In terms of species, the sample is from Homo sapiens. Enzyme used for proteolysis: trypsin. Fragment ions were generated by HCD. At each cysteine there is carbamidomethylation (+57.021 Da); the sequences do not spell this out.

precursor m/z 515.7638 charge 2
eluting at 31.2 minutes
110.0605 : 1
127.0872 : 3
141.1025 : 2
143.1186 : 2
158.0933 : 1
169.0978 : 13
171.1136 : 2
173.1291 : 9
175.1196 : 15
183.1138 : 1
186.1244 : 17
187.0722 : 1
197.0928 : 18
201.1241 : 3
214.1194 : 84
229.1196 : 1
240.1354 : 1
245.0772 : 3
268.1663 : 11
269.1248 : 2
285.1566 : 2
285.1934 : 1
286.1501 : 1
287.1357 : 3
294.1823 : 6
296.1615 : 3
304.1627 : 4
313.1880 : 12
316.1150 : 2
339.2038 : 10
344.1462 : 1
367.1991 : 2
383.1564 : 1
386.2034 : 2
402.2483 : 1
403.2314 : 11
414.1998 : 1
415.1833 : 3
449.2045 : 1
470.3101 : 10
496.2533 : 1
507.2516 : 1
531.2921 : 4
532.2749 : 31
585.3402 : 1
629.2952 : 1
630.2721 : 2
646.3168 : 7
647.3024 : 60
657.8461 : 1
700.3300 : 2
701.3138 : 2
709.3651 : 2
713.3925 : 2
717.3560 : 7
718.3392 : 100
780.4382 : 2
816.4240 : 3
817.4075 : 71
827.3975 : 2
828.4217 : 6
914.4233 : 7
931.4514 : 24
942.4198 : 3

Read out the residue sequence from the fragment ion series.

For the precursor at m/z 515.7638 in charge state 2+, the neutral mass is 1029.513 Da.

Take water plus a proton (19.018) as the start and read the y series from the C-terminus:
y1 175.1196: +156.1018 = R
y2 304.1627: +129.0431 = a gap consistent with E
y3 403.2314: +99.0687 = V
y4 532.2749: +129.0435 = E
y5 647.3024: +115.0275 = D
y6 718.3392: +71.0368 = A
y7 817.4075: +99.0683 = V
y8 931.4514: +114.0439 = N
From the end of the y ladder to the whole peptide (MH+): 99.07 = V

b series, read from the N-terminus, beginning at a proton (1.007):
b2 214.1194: +213.1121 = a gap (could be G + R, or N + V, in either order)
b3 313.1880: +99.0686 = V

The steps fix VNVADEV[gap 129.0431]R, where a mass stands for residues that they leave open.

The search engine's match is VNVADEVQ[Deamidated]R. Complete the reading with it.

Gap 129.0431 -> Q[Deamidated] (129.043)
Whole peptide: calculated 1029.509 Da, measured 1029.513.

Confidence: 0.99
Matched peaks: 718.3392 [y6]; 214.1194 [b2]; 817.4075 [y7]; 647.3024 [y5]; 532.2749 [y4]; 931.4514 [y8]; 197.0928 [b2-NH3]; 186.1244 [a2]; 175.1196 [y1]; 313.1880 [b3]; 403.2314 [y3]; 914.4233 [y8-NH3]; 304.1627 [y2]; 296.1615 [b3-NH3]; 201.1241 [int(EV-CO)]; 245.0772 [int(DE)]; 287.1357 [y2-NH3]; 415.1833 [int(VADE)]; 630.2721 [y5-NH3]; 316.1150 [int(ADE)]; 285.1566 [int(NVA)]; 367.1991 [b4-NH3]; 143.1186 [int(VA-CO)]; 386.2034 [y3-NH3]; 700.3300 [y6-H2O]; 701.3138 [y6-NH3]; 171.1136 [int(VA)]; 229.1196 [int(EV)]; 187.0722 [int(AD)]; 286.1501 [y2-H2O]; 158.0933 [y1-NH3]; 629.2952 [y5-H2O]; 344.1462 [int(DEV)]; 285.1934 [a3]; 507.2516 [parent-NH3++]